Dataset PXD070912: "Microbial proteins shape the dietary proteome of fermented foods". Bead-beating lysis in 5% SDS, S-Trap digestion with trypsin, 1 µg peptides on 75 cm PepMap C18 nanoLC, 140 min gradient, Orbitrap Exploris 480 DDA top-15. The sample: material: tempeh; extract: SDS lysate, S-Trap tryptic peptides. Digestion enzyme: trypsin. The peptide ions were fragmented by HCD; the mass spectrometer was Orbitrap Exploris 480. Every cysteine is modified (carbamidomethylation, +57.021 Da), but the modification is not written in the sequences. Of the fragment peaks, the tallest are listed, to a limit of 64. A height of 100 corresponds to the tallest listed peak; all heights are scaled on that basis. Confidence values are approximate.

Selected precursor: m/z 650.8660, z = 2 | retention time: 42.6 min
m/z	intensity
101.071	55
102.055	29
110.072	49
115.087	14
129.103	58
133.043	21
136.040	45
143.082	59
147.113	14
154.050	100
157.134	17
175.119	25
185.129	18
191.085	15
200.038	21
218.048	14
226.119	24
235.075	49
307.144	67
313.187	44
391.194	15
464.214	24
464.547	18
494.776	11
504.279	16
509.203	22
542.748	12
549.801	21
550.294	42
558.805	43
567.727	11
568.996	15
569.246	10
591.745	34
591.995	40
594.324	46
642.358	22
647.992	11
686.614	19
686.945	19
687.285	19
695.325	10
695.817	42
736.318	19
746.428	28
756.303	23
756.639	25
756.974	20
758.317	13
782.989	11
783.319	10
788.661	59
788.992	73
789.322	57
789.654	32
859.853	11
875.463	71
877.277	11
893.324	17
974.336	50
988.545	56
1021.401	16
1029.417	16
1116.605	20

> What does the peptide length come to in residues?
A total of 11 residues.

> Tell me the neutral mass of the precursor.
1299.717 Da, the result of (m/z minus 1.00728) times 2.

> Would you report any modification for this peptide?
No modifications to list.

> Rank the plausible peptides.
LAQIENKLSER
Estimated probability: 99%

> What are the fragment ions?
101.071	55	Q immonium
102.055	29	E immonium
110.072	49	unassigned
115.087	14	unassigned
129.103	58	unassigned
133.043	21	unassigned
136.040	45	unassigned
143.082	59	unassigned
147.113	14	unassigned
154.050	100	unassigned
157.134	17	a2
175.119	25	y1
185.129	18	b2
191.085	15	unassigned
200.038	21	unassigned
218.048	14	unassigned
226.119	24	unassigned
235.075	49	unassigned
307.144	67	unassigned
313.187	44	b3
391.194	15	y3
464.214	24	unassigned
464.547	18	unassigned
494.776	11	y8++
504.279	16	y4
509.203	22	unassigned
542.748	12	unassigned
549.801	21	y9-H2O++
550.294	42	y9-NH3++
558.805	43	y9++
567.727	11	unassigned
568.996	15	unassigned
569.246	10	unassigned
591.745	34	unassigned
591.995	40	unassigned
594.324	46	y10++
642.358	22	prec-NH3++
647.992	11	unassigned
686.614	19	unassigned
686.945	19	unassigned
687.285	19	unassigned
695.325	10	unassigned
695.817	42	unassigned
736.318	19	unassigned
746.428	28	unassigned
756.303	23	unassigned
756.639	25	unassigned
756.974	20	unassigned
758.317	13	unassigned
782.989	11	unassigned
783.319	10	unassigned
788.661	59	unassigned
788.992	73	unassigned
789.322	57	unassigned
789.654	32	unassigned
859.853	11	unassigned
875.463	71	y7
877.277	11	unassigned
893.324	17	unassigned
974.336	50	unassigned
988.545	56	y8
1021.401	16	unassigned
1029.417	16	unassigned
1116.605	20	y9

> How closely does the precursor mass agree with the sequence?
Against the calculated m/z of 650.8646, the error is +2.1 ppm.

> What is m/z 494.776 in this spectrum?
m/z 494.776 is assigned as y8++, that is, the last 8 residues (IENKLSER), charge 2+.